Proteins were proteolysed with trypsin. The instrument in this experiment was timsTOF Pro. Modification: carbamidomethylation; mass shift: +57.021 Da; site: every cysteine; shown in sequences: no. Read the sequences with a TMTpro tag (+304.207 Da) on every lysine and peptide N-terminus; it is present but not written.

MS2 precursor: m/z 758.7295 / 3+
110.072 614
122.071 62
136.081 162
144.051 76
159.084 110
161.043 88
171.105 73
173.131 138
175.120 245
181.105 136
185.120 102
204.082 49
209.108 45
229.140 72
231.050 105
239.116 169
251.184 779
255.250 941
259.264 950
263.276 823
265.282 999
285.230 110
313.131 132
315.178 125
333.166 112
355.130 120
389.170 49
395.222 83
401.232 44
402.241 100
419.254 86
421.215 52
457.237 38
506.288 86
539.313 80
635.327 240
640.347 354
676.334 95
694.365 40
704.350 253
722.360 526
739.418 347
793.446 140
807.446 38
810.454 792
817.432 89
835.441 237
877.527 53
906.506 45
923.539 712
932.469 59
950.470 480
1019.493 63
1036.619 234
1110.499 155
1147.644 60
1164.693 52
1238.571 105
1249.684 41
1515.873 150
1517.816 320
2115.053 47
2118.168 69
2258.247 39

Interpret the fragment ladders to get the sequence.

The precursor appears at m/z 758.7295 with charge 3+; its neutral mass is 2273.167 Da.

Here is the y series, read from the C-terminus and starting from water plus a proton (19.018):
y1 175.120: +156.102 = R
y ion 402.241: +227.121 = maybe A + R, or L/I + N, or Q + V; order not shown
y ion 640.347: +238.106 = maybe H + T; order not shown
y ion 739.418: +99.071 = V
y ion 810.454: +71.036 = A
y ion 923.539: +113.085 = L/I
y ion 1036.619: +113.080 = L/I
y ion 1164.693: +128.074 = Q
From the last y ion to the whole peptide (MH+): 1109.48 = an unresolved gap

b series from the N-terminal end, starting value H+ (1.007):
b1 419.254: +418.247 = N with the terminal +304.21
b2 506.288: +87.034 = S
b3 635.327: +129.039 = E
b4 722.360: +87.033 = S
b5 835.441: +113.081 = L/I
b6 950.470: +115.029 = D
b7 1110.499: +160.029 = C(+57.02)
b8 1238.571: +128.072 = Q

Reading, N- to C-terminus: NSESLDCQLLAV<gap 238.106><gap 227.121>R (unresolved stretches are given as masses). Read L as L or I.

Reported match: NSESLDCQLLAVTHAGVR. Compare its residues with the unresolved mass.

TH accounts for the 238.106 gap (calc. 238.107).
AGV accounts for the 227.121 gap (calc. 227.127).
Peptide mass: 2273.176 Da (calculated).

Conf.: firm, 99%
Labelled peaks: y(1) = 175.12 | y(4) = 402.24 | y(6) = 640.35 | y(7) = 739.42 | y(8) = 810.45 | y(9) = 923.54 | y(10) = 1036.62 | y(11) = 1164.69 | b(1) = 419.25 | b(2) = 506.29 | b(3) = 635.33 | b(4) = 722.36 | b(5) = 835.44 | b(6) = 950.47 | b(7) = 1110.50 | b(8) = 1238.57 | y(9)-NH3 = 906.51 | y(11)-NH3 = 1147.64 | b(4)-H2O = 704.35 | b(5)-H2O = 817.43 | b(6)-H2O = 932.47 | a(4) = 694.37 | a(5) = 807.45 | imm(H) = 110.07